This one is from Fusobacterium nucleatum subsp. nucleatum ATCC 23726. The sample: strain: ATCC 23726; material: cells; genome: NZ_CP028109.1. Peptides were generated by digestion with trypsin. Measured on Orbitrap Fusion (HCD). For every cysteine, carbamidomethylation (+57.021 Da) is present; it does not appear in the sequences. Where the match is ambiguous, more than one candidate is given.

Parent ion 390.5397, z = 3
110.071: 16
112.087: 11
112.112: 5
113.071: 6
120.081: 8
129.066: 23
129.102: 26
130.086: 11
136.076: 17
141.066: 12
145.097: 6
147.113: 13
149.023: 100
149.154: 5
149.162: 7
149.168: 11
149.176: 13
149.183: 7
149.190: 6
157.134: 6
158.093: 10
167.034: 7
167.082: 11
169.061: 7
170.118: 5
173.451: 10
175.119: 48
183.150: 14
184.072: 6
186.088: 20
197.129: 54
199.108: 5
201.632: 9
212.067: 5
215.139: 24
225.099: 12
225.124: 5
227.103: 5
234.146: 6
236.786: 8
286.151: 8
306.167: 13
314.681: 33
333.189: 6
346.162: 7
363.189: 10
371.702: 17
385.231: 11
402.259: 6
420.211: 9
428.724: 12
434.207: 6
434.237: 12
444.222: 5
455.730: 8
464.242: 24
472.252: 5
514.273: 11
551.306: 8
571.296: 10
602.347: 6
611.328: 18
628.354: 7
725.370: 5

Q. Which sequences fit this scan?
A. EIANNPEARR
Confidence: 99%
Other candidates: none in contention

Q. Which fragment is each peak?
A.
- 175.119: y1
- 314.681: y5++
- 464.242: y8++
- 215.139: a2
- 611.328: y5-NH3
- 371.702: y6++
- 306.167: y5-NH3++
- 428.724: y7++
- 385.231: y3-NH3
- 112.087: immonium R-NH3
- 514.273: y4-NH3
- 363.189: y6-NH3++
- 158.093: y1-NH3
- 201.632: y3++
- 420.211: y7-NH3++
- 286.151: y7+++
- 455.730: y8-NH3++
- 628.354: y5
- 402.259: y3
- 725.370: y6-NH3
- 225.124: b2-H2O